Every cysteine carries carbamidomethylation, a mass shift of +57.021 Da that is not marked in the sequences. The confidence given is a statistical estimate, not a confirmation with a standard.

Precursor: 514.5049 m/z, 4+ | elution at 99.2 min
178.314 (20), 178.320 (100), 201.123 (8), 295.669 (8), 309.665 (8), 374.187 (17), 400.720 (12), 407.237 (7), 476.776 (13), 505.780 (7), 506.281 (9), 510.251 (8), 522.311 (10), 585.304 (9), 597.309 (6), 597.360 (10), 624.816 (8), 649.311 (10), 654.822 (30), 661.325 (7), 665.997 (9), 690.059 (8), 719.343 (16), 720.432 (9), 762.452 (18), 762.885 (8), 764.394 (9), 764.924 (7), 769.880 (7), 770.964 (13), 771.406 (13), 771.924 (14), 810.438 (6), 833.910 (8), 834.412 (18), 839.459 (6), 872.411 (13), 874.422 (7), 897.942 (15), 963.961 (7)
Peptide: GKGFDLEDFRDQLQQMK
Certainty: near certain, 99%
Chemical formula: C89H139N25O29S
Calculated mass: 2053.9891 Da
Mass error: +0.7 ppm
Explained intensity: 30%
Bond coverage: 10 of 16
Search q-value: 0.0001
Measured neutral mass: 2053.990 Da
Interpreted peaks: 309.665: b6(2+) | 374.187: b7(2+) | 407.237: c4 | 510.251: precursor-17(4+) | 597.309: y9(2+) | 649.311: c11(2+) | 654.822: y10(2+) | 661.325: z16(3+) | 719.343: y11(2+) | 764.394: c7 | 769.880: c13(2+) | 833.910: c14(2+) | 874.422: z7 | 897.942: c15(2+)

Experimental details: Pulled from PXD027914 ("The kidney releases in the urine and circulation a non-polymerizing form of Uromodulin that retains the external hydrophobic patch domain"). Protein cleavage by trypsin. The experiment used EThcD for fragmentation.